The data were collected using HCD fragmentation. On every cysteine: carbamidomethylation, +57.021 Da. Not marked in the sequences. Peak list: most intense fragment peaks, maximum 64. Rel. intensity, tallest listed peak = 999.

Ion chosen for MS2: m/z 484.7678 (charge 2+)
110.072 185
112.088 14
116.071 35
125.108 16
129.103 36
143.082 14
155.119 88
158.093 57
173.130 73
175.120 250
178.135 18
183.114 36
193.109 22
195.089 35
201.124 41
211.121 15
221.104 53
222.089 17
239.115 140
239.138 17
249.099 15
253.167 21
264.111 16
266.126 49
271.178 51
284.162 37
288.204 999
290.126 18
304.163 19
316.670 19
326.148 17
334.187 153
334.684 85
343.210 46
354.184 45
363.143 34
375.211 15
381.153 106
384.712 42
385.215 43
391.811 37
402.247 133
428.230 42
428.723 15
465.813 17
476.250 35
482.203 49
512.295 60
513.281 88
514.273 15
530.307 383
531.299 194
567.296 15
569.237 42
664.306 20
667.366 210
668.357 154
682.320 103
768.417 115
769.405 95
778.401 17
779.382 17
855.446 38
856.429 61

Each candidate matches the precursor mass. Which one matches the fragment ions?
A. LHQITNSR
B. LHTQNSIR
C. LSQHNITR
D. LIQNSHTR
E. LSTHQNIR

E, i.e. LSTHQNIR. Matching b and y ions: 3 for A, 4 for B, 6 for C, 3 for D and 12 for E.

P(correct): 99%
Peak assignments: H immonium = 110.072; R-NH3 immonium = 112.088; y1-NH3+ = 158.093; a2+ = 173.130; y1+ = 175.120; b2-H2O+ = 183.114; b2+ = 201.124; internal TH-CO = 211.121; internal TH-H2O = 221.104; internal TH = 239.115; internal HQ = 266.126; y2-NH3+ = 271.178; b3-H2O+ = 284.162; y2+ = 288.204; internal STH = 326.148; y5++ = 334.187; y6++ = 384.712; y3+ = 402.247; y7++ = 428.230; y4-H2O+ = 512.295; y4-NH3+ = 513.281; y4+ = 530.307; b5+ = 567.296; b6-NH3+ = 664.306; y5+ = 667.366; y6+ = 768.417; y7+ = 855.446